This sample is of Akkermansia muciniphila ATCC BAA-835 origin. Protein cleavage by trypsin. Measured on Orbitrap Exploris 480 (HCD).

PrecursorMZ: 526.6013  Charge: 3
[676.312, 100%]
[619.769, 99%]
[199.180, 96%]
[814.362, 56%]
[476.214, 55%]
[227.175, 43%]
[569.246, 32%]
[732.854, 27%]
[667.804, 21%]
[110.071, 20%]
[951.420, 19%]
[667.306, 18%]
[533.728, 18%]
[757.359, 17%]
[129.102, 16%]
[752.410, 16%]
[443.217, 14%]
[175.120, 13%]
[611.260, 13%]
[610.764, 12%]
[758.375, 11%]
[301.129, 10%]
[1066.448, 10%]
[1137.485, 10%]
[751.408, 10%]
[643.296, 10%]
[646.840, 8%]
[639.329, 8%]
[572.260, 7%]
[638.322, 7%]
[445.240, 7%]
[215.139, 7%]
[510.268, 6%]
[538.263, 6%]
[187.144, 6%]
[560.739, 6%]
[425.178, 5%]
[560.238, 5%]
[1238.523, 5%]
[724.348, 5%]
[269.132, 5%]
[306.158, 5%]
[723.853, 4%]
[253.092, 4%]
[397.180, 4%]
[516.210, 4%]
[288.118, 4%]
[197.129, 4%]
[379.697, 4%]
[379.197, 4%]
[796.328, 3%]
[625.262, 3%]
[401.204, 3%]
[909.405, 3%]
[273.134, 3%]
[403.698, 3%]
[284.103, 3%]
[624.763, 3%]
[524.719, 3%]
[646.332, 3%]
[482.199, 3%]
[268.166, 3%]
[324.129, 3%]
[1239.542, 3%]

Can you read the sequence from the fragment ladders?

The 3+ precursor ion, m/z 526.6013, has neutral mass 1576.782 Da.

Reading the y ions from the C-terminus, with water plus a proton (19.018) as the start:
y1 175.120: +156.102 = R
y2 306.158: +131.038 = M
y3 443.217: +137.059 = H
y4 572.260: +129.043 = E
y5 643.296: +71.036 = A
y7 814.362: +171.066 = possibly G + N
y8 951.420: +137.058 = H
y9 1066.448: +115.028 = D
y10 1137.485: +71.037 = A
y11 1238.523: +101.038 = T
MH+ exceeds the last y ion by 339.27, corresponding to a gap (residues unknown)

That gives [339.27 Da]TADH[171.066 Da]AEHMR; these steps do not settle the rest.

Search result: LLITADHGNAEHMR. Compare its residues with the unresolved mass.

339.27 Da is LLI, whose residues add up to 339.252.
171.066 Da is GN, whose residues add up to 171.064.
Its calculated mass is 1576.778 Da, and the precursor gives 1576.782.

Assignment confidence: confident
Interpreted peaks:
mz,ion
110.071,H immonium
175.120,y1
187.144,int. IT-CO
197.129,int. IT-H2O
199.180,a2
215.139,int. IT
227.175,b2
253.092,int. DH
288.118,int. TAD
306.158,y2
324.129,int. ADH
401.204,int. ITAD
425.178,int. TADH
443.217,y3
476.214,y8²⁺
524.719,y9-H2O²⁺
533.728,y9²⁺
560.238,y10-H2O²⁺
560.739,y10-H2O²⁺ iso1
569.246,y10²⁺
572.260,y4
610.764,y11-H2O²⁺
611.260,y11-NH3²⁺
619.769,y11²⁺
643.296,y5
667.306,y12-H2O²⁺
667.804,y12-NH3²⁺
676.312,y12²⁺
723.853,y13-H2O²⁺
732.854,y13²⁺
814.362,y7
951.420,y8
1066.448,y9
1137.485,y10
1238.523,y11